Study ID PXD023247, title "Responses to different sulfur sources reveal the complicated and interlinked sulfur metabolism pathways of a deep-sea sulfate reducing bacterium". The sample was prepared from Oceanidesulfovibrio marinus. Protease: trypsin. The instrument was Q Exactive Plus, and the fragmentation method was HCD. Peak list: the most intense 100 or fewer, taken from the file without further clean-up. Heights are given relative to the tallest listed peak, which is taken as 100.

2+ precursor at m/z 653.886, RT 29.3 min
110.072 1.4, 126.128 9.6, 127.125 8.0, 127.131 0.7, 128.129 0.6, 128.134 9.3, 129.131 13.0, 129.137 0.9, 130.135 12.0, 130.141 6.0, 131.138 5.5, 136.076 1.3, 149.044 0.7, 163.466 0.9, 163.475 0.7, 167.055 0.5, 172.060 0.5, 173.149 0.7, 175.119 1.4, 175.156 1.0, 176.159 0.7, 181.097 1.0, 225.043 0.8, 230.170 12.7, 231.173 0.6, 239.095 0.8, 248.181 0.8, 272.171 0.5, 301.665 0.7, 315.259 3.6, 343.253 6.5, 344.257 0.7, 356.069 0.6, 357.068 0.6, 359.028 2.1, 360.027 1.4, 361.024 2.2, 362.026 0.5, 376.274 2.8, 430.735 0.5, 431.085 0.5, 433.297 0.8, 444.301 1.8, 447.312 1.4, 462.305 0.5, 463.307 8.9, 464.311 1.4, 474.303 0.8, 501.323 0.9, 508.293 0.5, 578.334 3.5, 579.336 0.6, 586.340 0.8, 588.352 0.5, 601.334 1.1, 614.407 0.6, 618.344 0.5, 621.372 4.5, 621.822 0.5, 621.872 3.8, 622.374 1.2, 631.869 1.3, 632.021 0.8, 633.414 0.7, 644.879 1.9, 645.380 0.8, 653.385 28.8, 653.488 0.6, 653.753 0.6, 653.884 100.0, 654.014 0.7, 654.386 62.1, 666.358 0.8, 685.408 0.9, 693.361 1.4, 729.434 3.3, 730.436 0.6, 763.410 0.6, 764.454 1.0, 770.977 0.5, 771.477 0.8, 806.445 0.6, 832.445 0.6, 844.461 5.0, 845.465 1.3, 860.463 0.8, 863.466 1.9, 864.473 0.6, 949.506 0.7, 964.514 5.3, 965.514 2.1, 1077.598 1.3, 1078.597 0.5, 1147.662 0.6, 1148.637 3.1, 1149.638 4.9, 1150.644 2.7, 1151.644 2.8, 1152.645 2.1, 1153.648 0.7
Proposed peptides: {"(tmt)-ITGLDDSK(tmt)": "99%"}
Matched intensity: 75%
Backbone bonds with an ion: 7 of 7
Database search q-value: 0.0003
Protein: Response regulator (DQK91_12700, A0A6P1ZI66)
Taxon: Oceanidesulfovibrio marinus
Identified fragments:
653.884: parent 2+
654.386: parent 2+ 13C
129.131: tag reporter
230.170: whole tag
130.135: tag reporter
126.128: tag reporter
128.134: tag reporter
463.307: y2
127.125: tag reporter
343.253: b1
130.141: tag reporter
131.138: tag reporter
964.514: y7
844.461: b6
315.259: a1
578.334: y3
729.434: b5
376.274: y1
965.514: y7 13C
863.466: y6
644.879: parent-H2O 2+
444.301: b2
464.311: y2 13C
693.361: y4
845.465: b6 13C
129.137: tag reporter
501.323: b3
645.380: parent-H2O 2+ 13C
344.257: b1 13C
127.131: tag reporter
614.407: b4
128.129: tag reporter
730.436: b5 13C
806.445: y5
231.173: whole tag 13C
864.473: y6 13C
579.336: y3 13C